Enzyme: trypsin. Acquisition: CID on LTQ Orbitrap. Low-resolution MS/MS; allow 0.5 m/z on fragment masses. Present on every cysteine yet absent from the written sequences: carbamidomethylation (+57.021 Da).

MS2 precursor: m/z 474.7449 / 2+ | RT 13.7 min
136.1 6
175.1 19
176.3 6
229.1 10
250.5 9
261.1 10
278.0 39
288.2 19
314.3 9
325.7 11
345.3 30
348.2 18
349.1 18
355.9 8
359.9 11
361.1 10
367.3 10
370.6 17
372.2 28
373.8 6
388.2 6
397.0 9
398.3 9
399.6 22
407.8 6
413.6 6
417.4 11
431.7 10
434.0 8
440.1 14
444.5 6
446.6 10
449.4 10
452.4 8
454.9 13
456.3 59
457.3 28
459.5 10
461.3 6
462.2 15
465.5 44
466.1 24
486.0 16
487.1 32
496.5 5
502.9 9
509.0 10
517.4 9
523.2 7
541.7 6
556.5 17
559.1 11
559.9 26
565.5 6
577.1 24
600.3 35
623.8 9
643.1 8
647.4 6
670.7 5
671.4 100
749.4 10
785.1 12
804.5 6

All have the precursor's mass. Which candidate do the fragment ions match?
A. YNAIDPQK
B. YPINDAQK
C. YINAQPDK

Answer: A, YNAIDPQK.

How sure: firm
Peak annotations:
m/z 261.1: b2-NH3
m/z 278.0: b2
m/z 372.2: y3
m/z 462.2: b4
m/z 465.5: precursor-H2O++
m/z 487.1: y4
m/z 577.1: b5
m/z 600.3: y5
m/z 671.4: y6